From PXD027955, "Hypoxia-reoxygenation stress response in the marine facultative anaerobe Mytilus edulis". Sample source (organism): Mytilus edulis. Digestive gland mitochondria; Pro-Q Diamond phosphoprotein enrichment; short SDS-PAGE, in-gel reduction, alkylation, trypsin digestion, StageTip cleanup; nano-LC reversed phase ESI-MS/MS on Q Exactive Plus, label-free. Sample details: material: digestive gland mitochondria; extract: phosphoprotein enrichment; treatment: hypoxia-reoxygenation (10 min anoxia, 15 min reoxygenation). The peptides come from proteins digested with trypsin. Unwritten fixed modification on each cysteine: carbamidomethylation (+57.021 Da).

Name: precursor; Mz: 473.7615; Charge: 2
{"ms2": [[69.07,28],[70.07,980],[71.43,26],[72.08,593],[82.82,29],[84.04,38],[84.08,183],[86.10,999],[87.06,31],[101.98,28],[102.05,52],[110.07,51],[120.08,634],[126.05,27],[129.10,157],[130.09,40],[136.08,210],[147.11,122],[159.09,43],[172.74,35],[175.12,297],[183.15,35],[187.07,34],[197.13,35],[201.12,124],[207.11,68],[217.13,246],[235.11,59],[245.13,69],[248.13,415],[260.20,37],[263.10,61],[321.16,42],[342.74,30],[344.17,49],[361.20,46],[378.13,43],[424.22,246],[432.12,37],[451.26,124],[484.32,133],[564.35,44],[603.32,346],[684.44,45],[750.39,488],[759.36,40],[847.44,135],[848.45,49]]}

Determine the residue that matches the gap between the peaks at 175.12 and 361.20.
A residue mass of 186.08, that of tryptophan (W), matches the observed gap of 186.08.

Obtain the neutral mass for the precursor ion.
Taking the proton mass 1.00728 off the m/z and then multiplying by 2 gives 945.508 Da.

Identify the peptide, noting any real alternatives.
VPFELWR
Certainty: firm, 98%

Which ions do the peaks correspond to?
imm P at 70.07 | imm V at 72.08 | imm E-H2O at 84.04 | imm L/I at 86.10 | imm E at 102.05 | imm F at 120.08 | imm W at 159.09 | y(1) at 175.12 | b(2) at 197.13 | int(PF-CO) at 217.13 | int(PF) at 245.13 | y(2)-NH3 at 344.17 | y(2) at 361.20 | y(6)²⁺ at 424.22 | y(4) at 603.32 | y(5) at 750.39 | y(6) at 847.44

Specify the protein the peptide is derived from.
GPR101 (MEDL_63934, A0A8S3V783), residues 74 to 80; the same sequence is also encoded elsewhere (other genes: 1).

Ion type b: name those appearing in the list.
b2.

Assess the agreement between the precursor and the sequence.
The m/z calculates to 473.7609, so the error is +1.3 ppm.

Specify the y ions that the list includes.
y1, y2, y4, y5 and y6.